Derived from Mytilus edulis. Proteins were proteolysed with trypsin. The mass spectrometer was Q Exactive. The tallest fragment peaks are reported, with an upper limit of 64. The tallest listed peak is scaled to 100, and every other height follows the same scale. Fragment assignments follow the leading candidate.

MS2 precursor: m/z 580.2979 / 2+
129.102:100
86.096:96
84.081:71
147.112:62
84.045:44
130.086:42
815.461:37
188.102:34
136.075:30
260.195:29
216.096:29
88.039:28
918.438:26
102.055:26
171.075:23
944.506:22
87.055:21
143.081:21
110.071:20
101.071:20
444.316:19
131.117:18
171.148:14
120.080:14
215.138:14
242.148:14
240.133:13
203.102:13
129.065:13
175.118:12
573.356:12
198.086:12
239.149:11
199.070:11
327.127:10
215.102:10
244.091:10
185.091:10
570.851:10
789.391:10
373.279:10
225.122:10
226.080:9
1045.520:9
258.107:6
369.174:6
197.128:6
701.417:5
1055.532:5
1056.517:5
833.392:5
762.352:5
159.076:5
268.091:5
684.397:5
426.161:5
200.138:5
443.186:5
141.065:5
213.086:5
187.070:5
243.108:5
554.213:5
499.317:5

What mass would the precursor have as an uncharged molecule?
M = (m/z − 1.00728) × 2 = 1158.581 Da.

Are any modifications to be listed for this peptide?
No modifications to list.

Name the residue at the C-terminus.
Lysine, i.e. K.

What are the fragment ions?
- y1, 147.11
- y2, 260.20
- y3, 373.28
- y4, 444.32
- y5, 573.36
- y6, 701.42
- y7, 815.46
- y8, 944.51
- b2, 216.10
- y1-18, 129.10
- y1-17, 130.09
- y6-17, 684.40
- b2-18, 198.09
- b2-17, 199.07
- b3-18, 327.13
- a1, 87.06
- a2, 188.10
- int NQEA, 443.19
- Imm-E-18, 84.05
- Imm-K-17, 84.08
- Imm-L/I, 86.10
- Imm-Q, 101.07
- Imm-E, 102.06

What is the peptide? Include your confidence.
NTENQEALLK (90%)